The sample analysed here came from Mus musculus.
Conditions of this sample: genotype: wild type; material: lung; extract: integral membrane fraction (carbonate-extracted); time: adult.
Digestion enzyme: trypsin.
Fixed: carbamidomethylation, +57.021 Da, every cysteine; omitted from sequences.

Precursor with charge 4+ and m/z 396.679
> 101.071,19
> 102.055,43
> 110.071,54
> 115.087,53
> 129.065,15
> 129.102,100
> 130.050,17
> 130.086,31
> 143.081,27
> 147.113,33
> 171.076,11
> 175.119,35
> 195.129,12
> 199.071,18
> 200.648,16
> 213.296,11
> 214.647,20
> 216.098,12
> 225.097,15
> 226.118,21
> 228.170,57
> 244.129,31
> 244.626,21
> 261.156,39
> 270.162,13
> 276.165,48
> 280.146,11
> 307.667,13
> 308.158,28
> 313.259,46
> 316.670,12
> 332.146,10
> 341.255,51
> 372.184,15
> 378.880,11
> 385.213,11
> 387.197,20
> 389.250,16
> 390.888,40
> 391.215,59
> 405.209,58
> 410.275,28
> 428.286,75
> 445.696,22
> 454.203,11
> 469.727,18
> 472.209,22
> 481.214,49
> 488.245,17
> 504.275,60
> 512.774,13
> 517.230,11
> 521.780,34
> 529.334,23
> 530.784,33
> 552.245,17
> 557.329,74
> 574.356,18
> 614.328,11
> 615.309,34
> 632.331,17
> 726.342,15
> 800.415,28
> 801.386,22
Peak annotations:
- 102.055: immonium E
- 110.071: immonium H
- 115.087: a2
- 143.081: b2
- 175.119: y1
- 226.118: b3-H2O
- 244.129: b3
- 276.165: y2
- 332.146: int(HHG)
- 387.197: y3-H2O
- 405.209: y3
- 472.209: b11-H2O(2+)
- 481.214: b11(2+)
- 488.245: y4-CH4SO
- 552.245: y4
- 801.386: y9-CH4SO
First choice: AATNSHHGGAGAM[Oxidation]ETR
Confidence: good, 90%
Elemental formula: C61H98N24O24S | Intensity explained: 29% | Source protein: Bcl2-associated agonist of cell death (Bad, Q61337) | Protein's organism: Mus musculus | Observed mass: 1582.687 Da | Order not shown by the fragments: N4-G11